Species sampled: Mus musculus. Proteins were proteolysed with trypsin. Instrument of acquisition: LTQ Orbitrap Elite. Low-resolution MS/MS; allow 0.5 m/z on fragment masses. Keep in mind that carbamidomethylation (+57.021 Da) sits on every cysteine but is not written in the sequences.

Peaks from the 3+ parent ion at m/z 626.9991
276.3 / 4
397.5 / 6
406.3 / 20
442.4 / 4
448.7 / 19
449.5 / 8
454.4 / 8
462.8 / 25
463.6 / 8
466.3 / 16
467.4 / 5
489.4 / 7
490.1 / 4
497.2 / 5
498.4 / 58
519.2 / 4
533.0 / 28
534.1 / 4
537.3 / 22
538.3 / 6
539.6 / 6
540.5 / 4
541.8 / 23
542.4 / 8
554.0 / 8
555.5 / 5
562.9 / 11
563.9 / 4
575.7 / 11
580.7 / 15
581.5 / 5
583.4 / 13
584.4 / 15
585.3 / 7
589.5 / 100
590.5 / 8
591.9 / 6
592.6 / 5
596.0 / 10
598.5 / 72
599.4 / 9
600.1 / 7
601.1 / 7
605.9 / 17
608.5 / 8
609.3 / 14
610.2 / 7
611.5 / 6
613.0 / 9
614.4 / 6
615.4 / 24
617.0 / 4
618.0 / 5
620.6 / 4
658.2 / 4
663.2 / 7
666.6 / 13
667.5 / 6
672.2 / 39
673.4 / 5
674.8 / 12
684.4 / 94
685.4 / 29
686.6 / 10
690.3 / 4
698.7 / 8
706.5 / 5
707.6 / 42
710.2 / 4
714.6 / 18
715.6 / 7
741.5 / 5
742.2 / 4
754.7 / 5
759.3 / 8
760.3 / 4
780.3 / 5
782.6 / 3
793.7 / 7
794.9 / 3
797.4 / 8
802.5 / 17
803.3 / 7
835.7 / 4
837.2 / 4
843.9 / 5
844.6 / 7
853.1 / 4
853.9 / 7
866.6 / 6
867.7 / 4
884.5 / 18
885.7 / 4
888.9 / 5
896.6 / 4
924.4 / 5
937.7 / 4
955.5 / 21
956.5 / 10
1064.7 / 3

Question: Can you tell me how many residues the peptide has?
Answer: The peptide is 15 residues long.

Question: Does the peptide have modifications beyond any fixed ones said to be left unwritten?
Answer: Nope.

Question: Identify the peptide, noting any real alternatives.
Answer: EMLKVLPLAEEYCRK (0.95)

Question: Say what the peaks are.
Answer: 406.3: b7++ | 462.8: b8++ | 498.4: b9++ | 562.9: b10++ | 583.4: y9++ or b5-H2O+ | 584.4: b5-NH3+ or y14+++ | 608.5: y4-H2O+ | 609.3: y4-NH3+ | 610.2: y4-NH3+ 13C | 714.6: b6+ | 715.6: b6+ 13C | 884.5: y6+ | 955.5: y7+ | 956.5: y7+ 13C

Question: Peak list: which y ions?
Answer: y6 and y7.

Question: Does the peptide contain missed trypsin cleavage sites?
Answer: Yes: after K4 and R14 (2 in all).

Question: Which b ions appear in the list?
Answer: b6, b7, b8, b9 and b10.